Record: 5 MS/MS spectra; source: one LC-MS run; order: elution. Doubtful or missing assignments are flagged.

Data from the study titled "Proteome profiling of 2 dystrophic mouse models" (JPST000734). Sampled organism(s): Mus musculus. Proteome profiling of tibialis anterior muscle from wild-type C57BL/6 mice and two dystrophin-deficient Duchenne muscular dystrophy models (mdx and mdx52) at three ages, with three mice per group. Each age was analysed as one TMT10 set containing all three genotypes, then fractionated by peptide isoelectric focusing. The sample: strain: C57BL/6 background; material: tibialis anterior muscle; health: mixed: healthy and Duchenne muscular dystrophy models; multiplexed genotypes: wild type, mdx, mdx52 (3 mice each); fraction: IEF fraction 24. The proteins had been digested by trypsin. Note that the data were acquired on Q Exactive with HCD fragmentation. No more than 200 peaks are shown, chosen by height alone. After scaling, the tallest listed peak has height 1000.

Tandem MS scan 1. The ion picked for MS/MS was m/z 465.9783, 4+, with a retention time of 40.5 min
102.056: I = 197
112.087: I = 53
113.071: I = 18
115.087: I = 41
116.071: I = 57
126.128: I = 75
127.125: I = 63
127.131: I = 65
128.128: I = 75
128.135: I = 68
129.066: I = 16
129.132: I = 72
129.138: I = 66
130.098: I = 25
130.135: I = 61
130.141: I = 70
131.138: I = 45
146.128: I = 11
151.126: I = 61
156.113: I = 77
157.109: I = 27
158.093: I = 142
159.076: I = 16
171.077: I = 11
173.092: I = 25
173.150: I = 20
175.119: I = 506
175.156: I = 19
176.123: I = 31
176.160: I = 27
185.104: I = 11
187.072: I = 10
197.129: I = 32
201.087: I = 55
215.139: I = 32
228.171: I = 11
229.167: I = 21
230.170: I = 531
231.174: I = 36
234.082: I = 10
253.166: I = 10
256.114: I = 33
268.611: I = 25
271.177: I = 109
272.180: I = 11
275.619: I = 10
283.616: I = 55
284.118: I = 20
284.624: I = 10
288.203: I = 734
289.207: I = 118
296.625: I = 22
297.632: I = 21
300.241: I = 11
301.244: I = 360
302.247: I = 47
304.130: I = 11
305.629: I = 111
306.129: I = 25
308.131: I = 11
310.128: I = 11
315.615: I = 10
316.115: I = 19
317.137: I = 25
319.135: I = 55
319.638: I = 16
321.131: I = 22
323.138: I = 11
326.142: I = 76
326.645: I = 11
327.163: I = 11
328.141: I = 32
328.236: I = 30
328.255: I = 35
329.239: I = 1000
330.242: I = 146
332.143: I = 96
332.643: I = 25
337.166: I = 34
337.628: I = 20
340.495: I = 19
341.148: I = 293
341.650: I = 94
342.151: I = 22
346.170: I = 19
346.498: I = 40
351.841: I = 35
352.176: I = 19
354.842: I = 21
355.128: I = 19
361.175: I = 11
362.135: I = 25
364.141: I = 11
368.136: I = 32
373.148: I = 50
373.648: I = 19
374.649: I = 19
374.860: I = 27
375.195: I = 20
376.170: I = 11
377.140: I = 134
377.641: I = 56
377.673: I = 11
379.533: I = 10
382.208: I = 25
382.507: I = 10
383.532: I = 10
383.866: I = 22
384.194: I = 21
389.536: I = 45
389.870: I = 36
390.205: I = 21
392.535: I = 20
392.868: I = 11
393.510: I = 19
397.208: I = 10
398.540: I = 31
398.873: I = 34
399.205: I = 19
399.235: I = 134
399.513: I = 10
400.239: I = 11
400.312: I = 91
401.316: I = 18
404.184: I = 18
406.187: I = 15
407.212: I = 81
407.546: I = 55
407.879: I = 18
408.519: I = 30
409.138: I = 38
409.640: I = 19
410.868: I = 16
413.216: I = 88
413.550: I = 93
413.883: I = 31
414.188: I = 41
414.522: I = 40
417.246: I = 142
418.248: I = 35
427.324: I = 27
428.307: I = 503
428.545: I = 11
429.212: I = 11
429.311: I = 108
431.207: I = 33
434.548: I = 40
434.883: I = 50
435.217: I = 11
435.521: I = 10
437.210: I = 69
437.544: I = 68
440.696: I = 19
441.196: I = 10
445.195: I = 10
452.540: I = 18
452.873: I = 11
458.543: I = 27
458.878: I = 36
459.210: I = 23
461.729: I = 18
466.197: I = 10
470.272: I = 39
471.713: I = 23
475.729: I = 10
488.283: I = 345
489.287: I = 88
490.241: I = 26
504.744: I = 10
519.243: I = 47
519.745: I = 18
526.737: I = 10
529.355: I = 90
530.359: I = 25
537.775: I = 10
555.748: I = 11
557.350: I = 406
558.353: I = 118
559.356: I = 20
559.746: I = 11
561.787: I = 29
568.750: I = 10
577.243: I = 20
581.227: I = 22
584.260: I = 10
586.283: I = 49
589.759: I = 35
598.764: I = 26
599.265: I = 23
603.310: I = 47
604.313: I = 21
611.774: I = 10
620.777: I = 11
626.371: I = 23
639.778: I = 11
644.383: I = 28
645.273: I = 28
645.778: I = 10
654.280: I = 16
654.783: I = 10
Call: [TMT6plex]-VVESM[Oxidation]QSTLDAEIR plus a calcium ion in place of two protons (+37.947 Da), site not determined - high
Assigned peaks: y1 +R at 175.119, y2 +I at 288.203, y3 +E at 417.246, y4 +A at 488.283, y5++ +D[Cation:Ca] at 321.131, y6++ +L at 377.673, y8++ +ST at 471.713, b1 +[TMT6plex]-V at 329.239, b2 +V at 428.307, b3 +E at 557.350, b4 +S at 644.383, y1-H2O at 157.109, y1-NH3 at 158.093, y2-NH3 at 271.177, y3-H2O at 399.235, y4-H2O at 470.272, y9-H2O++ at 526.737, b4-H2O at 626.371, a1 at 301.244, a2 at 400.312, a3 at 529.355, internal AE-CO at 173.092, internal TL-H2O at 197.129, internal AE at 201.087, internal TL at 215.139, imm. E at 102.056, imm. R-NH3 at 112.087, whole tag at 230.170, tag reporter at 126.128, tag reporter at 127.125, tag reporter at 127.131, tag reporter at 128.128, tag reporter at 128.135, tag reporter at 129.132, tag reporter at 129.138, tag reporter at 130.135, tag reporter at 130.141, tag reporter at 131.138, y1 iso1 at 176.123, whole tag iso1 at 231.174, y2-NH3 iso1 at 272.180, y2 iso1 at 289.207, a1 iso1 at 302.247, b1 iso1 at 330.242, y3-H2O iso1 at 400.239, a2 iso1 at 401.316, y3 iso1 at 418.248, b2 iso1 at 429.311, y4 iso1 at 489.287, a3 iso1 at 530.359, b3 iso1 at 558.353, b3 iso2 at 559.356

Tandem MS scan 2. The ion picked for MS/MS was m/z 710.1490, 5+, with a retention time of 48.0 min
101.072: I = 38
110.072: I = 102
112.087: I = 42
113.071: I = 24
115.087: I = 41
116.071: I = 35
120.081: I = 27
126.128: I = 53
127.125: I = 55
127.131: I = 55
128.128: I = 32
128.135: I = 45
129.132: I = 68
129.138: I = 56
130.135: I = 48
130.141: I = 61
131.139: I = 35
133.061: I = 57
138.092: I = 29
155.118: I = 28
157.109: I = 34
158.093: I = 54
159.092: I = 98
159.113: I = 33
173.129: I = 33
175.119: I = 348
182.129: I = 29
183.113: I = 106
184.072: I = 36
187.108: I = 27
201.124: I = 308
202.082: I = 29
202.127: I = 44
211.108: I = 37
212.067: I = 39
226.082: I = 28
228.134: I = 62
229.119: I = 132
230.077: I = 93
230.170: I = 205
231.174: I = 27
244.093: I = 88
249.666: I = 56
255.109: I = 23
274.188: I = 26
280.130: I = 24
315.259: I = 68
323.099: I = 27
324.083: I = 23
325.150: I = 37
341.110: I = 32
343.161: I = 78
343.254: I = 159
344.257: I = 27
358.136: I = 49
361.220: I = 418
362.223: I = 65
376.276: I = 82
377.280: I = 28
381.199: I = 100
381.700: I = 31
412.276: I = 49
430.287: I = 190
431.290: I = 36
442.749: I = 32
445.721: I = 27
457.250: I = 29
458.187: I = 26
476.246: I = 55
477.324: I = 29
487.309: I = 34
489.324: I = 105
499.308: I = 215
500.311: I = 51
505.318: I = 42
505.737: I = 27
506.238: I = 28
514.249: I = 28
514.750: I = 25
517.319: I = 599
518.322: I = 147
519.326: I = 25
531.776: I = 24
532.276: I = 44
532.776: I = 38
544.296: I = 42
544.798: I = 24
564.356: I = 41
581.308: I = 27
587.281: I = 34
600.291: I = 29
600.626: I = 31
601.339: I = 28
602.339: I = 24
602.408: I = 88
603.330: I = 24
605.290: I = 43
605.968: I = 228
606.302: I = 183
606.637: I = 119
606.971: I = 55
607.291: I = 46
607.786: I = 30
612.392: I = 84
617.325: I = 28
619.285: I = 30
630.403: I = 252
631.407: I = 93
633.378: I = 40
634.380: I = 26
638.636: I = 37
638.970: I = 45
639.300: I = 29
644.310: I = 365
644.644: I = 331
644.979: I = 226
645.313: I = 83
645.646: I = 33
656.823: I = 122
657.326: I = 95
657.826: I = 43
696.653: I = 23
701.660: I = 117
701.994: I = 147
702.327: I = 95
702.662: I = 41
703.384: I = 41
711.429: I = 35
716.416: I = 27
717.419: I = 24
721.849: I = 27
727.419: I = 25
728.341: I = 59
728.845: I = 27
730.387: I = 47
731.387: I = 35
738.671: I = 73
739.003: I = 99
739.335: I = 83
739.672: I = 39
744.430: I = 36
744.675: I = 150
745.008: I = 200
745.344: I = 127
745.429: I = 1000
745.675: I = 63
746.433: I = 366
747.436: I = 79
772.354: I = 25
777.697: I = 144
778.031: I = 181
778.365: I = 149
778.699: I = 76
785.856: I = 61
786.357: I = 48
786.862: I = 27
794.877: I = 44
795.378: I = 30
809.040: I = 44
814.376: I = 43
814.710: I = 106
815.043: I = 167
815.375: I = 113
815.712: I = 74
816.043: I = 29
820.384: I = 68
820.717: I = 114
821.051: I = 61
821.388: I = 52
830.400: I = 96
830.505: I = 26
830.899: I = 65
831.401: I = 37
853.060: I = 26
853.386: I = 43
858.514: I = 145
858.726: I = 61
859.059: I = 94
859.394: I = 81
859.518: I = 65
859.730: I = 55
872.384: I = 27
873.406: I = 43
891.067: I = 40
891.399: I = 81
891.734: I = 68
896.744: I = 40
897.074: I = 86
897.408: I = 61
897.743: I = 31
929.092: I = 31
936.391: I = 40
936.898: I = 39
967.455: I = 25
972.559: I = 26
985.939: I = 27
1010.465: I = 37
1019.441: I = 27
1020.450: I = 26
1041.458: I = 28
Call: [TMT6plex]-LSSIDLNDQVEGDDRAFEVWHEREDSVR as its M+1 isotope - very high
Assigned peaks: y1 +R at 175.119, y2 +V at 274.188, y3 +S at 361.220, y4 +D at 476.246, y5 +E at 605.290, y6++ +R at 381.199, y7++ +E at 445.721, y8++ +H at 514.249, y9++ +W at 607.291, y10++ +V at 656.823, y12++ +FE at 794.877, y13++ +A at 830.400, y14+++ +R at 605.968, y15+++ +D at 644.310, y17+++ +GD at 701.660, y18+++ +E at 744.675, y19+++ +V at 777.697, y20+++ +Q at 820.384, y21+++ +D at 858.726, y22+++ +N at 896.744, y25+++ +IDL at 1010.465, b1 +[TMT6plex]-L at 343.254, b2 +S at 430.287, b3 +S at 517.319, b4 +I at 630.403, b5 +D at 745.429, b6 +L at 858.514, b7 +N at 972.559, y1-H2O at 157.109, y1-NH3 at 158.093, y5-H2O at 587.281, y7-NH3 at 873.406, y8-NH3++ at 505.737, b2-H2O at 412.276, b3-H2O at 499.308, b4-H2O at 612.392, b5-H2O at 727.419, a1 at 315.259, a3 at 489.324, a4 at 602.408, internal SV-CO at 159.113, internal SI-CO at 173.129, internal SI-H2O at 183.113, internal SV at 187.108, internal SI at 201.124, internal ND-CO at 202.082, internal LN at 228.134, internal ID at 229.119, internal ND at 230.077, internal DQ at 244.093, internal DLN at 343.161, internal NDQ at 358.136, internal DLND at 458.187, imm. Q at 101.072, imm. H at 110.072, imm. R-NH3 at 112.087, imm. F at 120.081, imm. W at 159.092, whole tag at 230.170, tag reporter at 126.128, tag reporter at 127.125, tag reporter at 127.131, tag reporter at 128.128, tag reporter at 128.135, tag reporter at 129.132, tag reporter at 129.138, tag reporter at 130.135, tag reporter at 130.141, tag reporter at 131.139, internal SI iso1 at 202.127, whole tag iso1 at 231.174, b1 iso1 at 344.257, y3 iso1 at 362.223, y6++ iso1 at 381.700, b2 iso1 at 431.290, b3-H2O iso1 at 500.311, y8-NH3++ iso1 at 506.238, y8++ iso1 at 514.750, b3 iso1 at 518.322, b3 iso2 at 519.326, y14+++ iso1 at 606.302, y14+++ iso2 at 606.637, y14+++ iso3 at 606.971, b4 iso1 at 631.407, y15+++ iso1 at 644.644, y15+++ iso2 at 644.979, y15+++ iso3 at 645.313, y10++ iso1 at 657.326, y10++ iso2 at 657.826, y17+++ iso1 at 701.994, y17+++ iso2 at 702.327, y17+++ iso3 at 702.662, y18+++ iso1 at 745.008, y18+++ iso2 at 745.344, y18+++ iso3 at 745.675, b5 iso1 at 746.433, b5 iso2 at 747.436, y19+++ iso1 at 778.031, y19+++ iso2 at 778.365, y19+++ iso3 at 778.699, y12++ iso1 at 795.378, y20+++ iso1 at 820.717, y20+++ iso2 at 821.051, y20+++ iso3 at 821.388, y13++ iso1 at 830.899, y13++ iso2 at 831.401, y21+++ iso1 at 859.059, y21+++ iso2 at 859.394, y21+++ iso3 at 859.730, y22+++ iso1 at 897.074, y22+++ iso2 at 897.408, y22+++ iso3 at 897.743

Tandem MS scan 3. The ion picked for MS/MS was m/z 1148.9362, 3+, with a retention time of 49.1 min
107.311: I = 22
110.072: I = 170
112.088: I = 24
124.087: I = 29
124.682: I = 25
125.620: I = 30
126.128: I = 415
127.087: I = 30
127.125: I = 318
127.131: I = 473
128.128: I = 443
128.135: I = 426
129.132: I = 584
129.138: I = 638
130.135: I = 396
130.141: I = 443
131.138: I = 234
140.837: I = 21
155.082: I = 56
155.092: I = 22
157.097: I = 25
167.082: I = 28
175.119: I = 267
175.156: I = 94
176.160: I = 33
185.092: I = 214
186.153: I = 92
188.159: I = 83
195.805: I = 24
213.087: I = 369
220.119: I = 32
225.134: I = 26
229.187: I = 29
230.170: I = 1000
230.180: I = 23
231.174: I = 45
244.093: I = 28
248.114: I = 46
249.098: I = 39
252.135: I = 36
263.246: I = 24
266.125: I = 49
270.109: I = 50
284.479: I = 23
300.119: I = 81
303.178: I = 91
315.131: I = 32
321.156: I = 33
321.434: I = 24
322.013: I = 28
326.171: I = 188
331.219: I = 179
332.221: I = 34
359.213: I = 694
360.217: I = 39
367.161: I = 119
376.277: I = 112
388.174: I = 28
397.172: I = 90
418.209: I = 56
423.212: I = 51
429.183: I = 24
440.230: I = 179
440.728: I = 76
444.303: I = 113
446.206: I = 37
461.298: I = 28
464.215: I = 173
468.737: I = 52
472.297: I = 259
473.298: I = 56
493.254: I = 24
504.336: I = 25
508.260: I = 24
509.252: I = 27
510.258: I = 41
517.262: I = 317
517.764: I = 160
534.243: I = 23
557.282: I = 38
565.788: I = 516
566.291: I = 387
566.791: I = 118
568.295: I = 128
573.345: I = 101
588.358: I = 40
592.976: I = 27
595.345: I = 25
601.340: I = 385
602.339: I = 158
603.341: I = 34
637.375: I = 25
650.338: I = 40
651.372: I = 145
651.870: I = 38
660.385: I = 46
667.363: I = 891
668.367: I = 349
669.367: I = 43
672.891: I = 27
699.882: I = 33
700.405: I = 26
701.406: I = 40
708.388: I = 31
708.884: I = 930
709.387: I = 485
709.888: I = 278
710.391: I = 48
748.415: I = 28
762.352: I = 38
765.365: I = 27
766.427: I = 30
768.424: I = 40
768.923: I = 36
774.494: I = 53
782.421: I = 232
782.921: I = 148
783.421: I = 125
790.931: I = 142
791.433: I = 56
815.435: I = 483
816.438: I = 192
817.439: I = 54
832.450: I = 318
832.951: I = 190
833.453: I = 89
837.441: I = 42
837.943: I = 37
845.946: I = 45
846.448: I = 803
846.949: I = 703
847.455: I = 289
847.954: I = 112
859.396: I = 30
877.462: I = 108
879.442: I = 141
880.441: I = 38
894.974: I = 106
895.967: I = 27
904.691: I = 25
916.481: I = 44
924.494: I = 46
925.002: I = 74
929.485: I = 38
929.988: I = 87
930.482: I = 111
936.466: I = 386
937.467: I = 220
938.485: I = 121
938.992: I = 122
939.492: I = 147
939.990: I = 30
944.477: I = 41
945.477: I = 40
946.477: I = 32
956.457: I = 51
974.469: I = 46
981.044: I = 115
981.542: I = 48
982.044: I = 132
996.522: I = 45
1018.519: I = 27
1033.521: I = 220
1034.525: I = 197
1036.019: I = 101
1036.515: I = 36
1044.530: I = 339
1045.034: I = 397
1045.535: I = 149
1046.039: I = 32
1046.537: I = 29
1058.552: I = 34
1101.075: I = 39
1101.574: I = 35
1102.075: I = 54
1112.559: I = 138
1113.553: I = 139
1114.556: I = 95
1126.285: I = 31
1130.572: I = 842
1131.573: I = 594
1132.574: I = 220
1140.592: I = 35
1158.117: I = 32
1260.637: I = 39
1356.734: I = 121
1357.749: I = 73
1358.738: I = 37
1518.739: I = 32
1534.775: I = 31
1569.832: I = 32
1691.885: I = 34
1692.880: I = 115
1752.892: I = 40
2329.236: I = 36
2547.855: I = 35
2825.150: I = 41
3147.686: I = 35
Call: [TMT6plex]-EIEVDEK[TMT6plex]DFQPSPDLIPPGPDVQHQR as its M+1 isotope - very high
Assigned peaks: y1 +R at 175.119, y2 +Q at 303.178, y4 +QH at 568.295, y5 +V at 667.363, y7 +PD at 879.442, y8 +G at 936.466, y8++ at 468.737, y9 +P at 1033.521, y9++ at 517.262, y10 +P at 1130.572, y10++ at 565.788, y12 +LI at 1356.734, y16 at 1752.892, b1 +[TMT6plex]-E at 359.213, b2 +I at 472.297, b3 +E at 601.340, b4 +V at 700.405, b5 +D at 815.435, b6 +E at 944.477, b7++ +K[TMT6plex] at 651.372, b8++ +D at 708.884, b9++ +F at 782.421, b10 +Q at 1691.885, b10++ at 846.448, b11++ +P at 894.974, b12++ +S at 938.485, b14++ +PD at 1044.530, b15++ +L at 1101.075, y3-NH3 at 423.212, y5-NH3 at 650.338, y6-NH3 at 765.365, y9-H2O++ at 508.260, y10-H2O at 1112.559, y10-NH3 at 1113.553, y25-NH3++ at 1534.775, b8-H2O++ at 699.882, b10-H2O++ at 837.441, b12-H2O++ at 929.485, b14-NH3++ at 1036.019, a1 at 331.219, a2 at 444.303, a3 at 573.345, a6 at 916.481, internal PG-CO at 127.087, internal PG at 155.082, internal PS-CO at 157.097, internal PS-H2O at 167.082, internal PS at 185.092, internal PD at 213.087, internal PPG at 252.135, internal QH at 266.125, internal GPD at 270.109, internal SPD at 300.119, internal PDL at 326.171, internal PGPD at 367.161, internal PSPD at 397.172, internal PPGPD at 464.215, internal VQHQ at 493.254, internal PSPDL at 510.258, internal DEK[TMT6plex] at 602.339, internal VDEK[TMT6plex] at 701.406, internal K[TMT6plex]DFQ at 748.415, imm. H at 110.072, imm. R-NH3 at 112.088, whole tag at 230.170, tag reporter at 126.128, tag reporter at 127.125, tag reporter at 127.131, tag reporter at 128.128, tag reporter at 128.135, tag reporter at 129.132, tag reporter at 129.138, tag reporter at 130.135, tag reporter at 130.141, tag reporter at 131.138, whole tag iso1 at 231.174, a1 iso1 at 332.221, b1 iso1 at 360.217, b2 iso1 at 473.298, y9++ iso1 at 517.764, y10++ iso1 at 566.291, y10++ iso2 at 566.791, internal DEK[TMT6plex] iso1 at 603.341, b7++ iso1 at 651.870, y5 iso1 at 668.367, y5 iso2 at 669.367, b8++ iso1 at 709.387, b8++ iso2 at 709.888, b8++ iso3 at 710.391, b9++ iso1 at 782.921, b9++ iso2 at 783.421, b5 iso1 at 816.438, b5 iso2 at 817.439, b10-H2O++ iso1 at 837.943, b10++ iso1 at 846.949, b10++ iso2 at 847.455, b10++ iso3 at 847.954, y7 iso1 at 880.441, b12-H2O++ iso1 at 929.988, b12-H2O++ iso2 at 930.482, y8 iso1 at 937.467, b12++ iso1 at 938.992, b12++ iso2 at 939.492, b12++ iso3 at 939.990, b6 iso1 at 945.477, b6 iso2 at 946.477, y9 iso1 at 1034.525, b14-NH3++ iso1 at 1036.515, b14++ iso1 at 1045.034, b14++ iso2 at 1045.535, b14++ iso3 at 1046.039, b15++ iso1 at 1101.574, b15++ iso2 at 1102.075, y10-NH3 iso1 at 1114.556, y10 iso1 at 1131.573, y10 iso2 at 1132.574, y12 iso1 at 1357.749, b10 iso1 at 1692.880

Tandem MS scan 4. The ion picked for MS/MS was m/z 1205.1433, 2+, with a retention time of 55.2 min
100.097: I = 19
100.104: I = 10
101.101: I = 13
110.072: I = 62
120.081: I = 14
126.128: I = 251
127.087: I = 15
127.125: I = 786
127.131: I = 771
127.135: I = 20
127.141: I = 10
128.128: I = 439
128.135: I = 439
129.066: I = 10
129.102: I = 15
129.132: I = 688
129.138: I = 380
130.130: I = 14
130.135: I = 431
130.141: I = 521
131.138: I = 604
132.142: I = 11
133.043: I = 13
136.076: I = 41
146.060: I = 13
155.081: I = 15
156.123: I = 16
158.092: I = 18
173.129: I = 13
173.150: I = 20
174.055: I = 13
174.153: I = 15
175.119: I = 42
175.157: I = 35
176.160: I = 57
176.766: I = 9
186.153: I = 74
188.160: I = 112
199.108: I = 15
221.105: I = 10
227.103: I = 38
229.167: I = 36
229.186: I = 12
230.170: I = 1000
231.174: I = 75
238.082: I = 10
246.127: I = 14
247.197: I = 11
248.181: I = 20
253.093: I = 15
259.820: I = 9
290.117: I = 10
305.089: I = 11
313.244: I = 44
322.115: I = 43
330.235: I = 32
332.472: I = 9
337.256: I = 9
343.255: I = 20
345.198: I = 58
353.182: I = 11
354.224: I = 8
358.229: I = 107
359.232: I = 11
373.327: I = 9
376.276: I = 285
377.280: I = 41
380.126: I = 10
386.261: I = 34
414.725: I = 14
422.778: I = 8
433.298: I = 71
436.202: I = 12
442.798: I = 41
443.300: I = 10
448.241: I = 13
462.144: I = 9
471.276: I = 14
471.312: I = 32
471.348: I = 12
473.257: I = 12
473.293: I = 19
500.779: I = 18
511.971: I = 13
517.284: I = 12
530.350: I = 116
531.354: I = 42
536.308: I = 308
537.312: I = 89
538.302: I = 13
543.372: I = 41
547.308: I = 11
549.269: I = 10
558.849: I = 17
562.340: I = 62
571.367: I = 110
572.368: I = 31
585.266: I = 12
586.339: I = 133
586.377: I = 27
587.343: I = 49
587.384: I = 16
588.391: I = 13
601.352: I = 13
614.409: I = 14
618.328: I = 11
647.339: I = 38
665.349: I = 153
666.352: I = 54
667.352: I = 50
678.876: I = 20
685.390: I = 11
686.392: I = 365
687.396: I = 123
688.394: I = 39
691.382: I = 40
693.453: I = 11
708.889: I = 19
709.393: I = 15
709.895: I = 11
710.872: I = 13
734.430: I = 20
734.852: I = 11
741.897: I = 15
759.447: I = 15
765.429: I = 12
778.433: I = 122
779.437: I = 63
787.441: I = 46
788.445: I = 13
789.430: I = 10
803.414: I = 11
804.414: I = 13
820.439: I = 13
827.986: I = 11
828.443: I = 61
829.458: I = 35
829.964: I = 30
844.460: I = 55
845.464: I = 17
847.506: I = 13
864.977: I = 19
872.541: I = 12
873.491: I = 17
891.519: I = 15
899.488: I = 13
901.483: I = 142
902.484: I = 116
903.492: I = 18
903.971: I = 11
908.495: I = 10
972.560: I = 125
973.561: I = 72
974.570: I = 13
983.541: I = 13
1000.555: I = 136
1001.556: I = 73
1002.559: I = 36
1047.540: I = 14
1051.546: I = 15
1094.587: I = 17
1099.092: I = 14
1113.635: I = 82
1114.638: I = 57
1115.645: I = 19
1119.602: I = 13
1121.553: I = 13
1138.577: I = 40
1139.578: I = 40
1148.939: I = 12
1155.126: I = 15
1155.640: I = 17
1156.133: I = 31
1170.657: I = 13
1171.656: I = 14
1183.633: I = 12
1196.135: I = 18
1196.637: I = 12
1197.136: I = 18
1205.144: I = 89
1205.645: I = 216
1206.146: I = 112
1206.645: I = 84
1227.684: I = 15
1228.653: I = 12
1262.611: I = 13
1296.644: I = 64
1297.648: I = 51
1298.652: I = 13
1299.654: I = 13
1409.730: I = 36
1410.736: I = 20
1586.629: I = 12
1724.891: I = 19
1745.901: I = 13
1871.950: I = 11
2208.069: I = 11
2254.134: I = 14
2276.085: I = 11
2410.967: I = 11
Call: [TMT6plex]-LK[Succinyl]DTGGVLGTSC[Carbamidomethyl]ILEC[Carbamidomethyl]K[TMT6plex] - high
Assigned peaks: y1 +K[TMT6plex] at 376.276, y2 +C[Carbamidomethyl] at 536.308, y3 +E at 665.349, y4 +L at 778.433, y5 +I at 891.519, y6 +C[Carbamidomethyl] at 1051.546, y7 +S at 1138.577, y9 +GT at 1296.644, y10 +L at 1409.730, b1 +[TMT6plex]-L at 343.255, b2 +K[Succinyl] at 571.367, b3 +D at 686.392, b4 +T at 787.441, b5 +G at 844.460, b6 +G at 901.483, b7 +V at 1000.555, b8 +L at 1113.635, b9 +G at 1170.657, y3-H2O at 647.339, y7-NH3 at 1121.553, y13-NH3++ at 803.414, a2 at 543.372, a4 at 759.447, a6 at 873.491, a7 at 972.560, parent-H2O++ at 1196.135, parent++ at 1205.144, imm. C(cam) at 133.043, whole tag at 230.170, tag reporter at 126.128, tag reporter at 127.125, tag reporter at 127.131, tag reporter at 127.135, tag reporter at 128.128, tag reporter at 128.135, tag reporter at 129.132, tag reporter at 129.138, tag reporter at 130.130, tag reporter at 130.135, tag reporter at 130.141, tag reporter at 131.138, tag reporter iso1 at 132.142, whole tag iso1 at 231.174, y1 iso1 at 377.280, y2 iso1 at 537.312, b2 iso1 at 572.368, y3 iso1 at 666.352, b3 iso1 at 687.396, b3 iso2 at 688.394, y4 iso1 at 779.437, b4 iso1 at 788.445, b5 iso1 at 845.464, b6 iso1 at 902.484, b6 iso2 at 903.492, a7 iso1 at 973.561, a7 iso2 at 974.570, b7 iso1 at 1001.556, b7 iso2 at 1002.559, b8 iso1 at 1114.638, b8 iso2 at 1115.645, y7 iso1 at 1139.578, b9 iso1 at 1171.656, parent-H2O++ iso1 at 1196.637, parent-H2O++ iso2 at 1197.136, parent++ iso1 at 1205.645, parent++ iso2 at 1206.146, parent++ iso3 at 1206.645, y9 iso1 at 1297.648, y9 iso2 at 1298.652, y9 iso3 at 1299.654, y10 iso1 at 1410.736

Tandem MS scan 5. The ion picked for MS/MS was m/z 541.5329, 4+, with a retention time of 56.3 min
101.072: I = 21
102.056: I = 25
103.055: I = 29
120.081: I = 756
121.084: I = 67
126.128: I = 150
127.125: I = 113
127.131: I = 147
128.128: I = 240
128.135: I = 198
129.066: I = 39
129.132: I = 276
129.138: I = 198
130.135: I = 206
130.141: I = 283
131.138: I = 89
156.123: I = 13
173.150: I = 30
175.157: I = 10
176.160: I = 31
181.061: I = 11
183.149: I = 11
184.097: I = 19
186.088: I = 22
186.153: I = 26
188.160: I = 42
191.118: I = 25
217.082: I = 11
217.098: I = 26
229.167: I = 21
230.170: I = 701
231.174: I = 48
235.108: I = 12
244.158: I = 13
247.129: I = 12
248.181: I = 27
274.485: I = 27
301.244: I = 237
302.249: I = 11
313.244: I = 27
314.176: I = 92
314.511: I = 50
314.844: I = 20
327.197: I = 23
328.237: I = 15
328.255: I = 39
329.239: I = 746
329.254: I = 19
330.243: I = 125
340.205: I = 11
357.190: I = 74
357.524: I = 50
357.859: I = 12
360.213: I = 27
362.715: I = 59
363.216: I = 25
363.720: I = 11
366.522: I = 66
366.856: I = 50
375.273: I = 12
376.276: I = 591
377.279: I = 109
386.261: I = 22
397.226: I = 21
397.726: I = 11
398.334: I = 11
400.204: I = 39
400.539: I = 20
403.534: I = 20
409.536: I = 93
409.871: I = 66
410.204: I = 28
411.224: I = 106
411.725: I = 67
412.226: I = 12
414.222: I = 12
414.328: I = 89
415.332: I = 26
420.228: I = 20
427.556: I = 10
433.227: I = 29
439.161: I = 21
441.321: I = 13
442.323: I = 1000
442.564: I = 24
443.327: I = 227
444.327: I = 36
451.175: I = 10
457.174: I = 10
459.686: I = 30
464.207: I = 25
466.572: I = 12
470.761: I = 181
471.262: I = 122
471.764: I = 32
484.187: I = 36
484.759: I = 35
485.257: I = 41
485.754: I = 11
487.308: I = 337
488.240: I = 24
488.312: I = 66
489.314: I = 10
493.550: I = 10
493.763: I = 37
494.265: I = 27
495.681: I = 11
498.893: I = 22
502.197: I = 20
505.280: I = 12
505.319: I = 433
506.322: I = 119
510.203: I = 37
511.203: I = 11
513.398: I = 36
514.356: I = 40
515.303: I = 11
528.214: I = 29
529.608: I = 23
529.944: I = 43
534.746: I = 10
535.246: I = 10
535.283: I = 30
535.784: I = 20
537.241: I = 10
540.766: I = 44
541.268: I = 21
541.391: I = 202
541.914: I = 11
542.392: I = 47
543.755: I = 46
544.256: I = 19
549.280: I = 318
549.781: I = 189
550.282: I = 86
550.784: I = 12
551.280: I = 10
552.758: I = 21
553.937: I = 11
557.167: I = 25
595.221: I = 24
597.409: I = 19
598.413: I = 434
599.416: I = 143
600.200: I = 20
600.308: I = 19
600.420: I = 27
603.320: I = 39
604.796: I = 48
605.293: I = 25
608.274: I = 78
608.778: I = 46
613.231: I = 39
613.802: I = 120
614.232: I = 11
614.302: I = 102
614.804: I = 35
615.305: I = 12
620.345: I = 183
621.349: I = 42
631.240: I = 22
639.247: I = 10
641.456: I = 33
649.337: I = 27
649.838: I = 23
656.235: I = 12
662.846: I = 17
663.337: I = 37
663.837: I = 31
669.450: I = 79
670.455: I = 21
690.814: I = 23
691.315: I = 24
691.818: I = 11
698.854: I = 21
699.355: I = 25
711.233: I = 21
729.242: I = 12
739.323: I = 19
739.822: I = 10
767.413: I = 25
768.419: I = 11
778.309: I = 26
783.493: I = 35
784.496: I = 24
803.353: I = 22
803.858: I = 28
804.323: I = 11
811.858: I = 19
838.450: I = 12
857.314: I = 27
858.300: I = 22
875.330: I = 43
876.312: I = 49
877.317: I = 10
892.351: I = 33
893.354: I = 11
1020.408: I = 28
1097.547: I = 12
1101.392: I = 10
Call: unassigned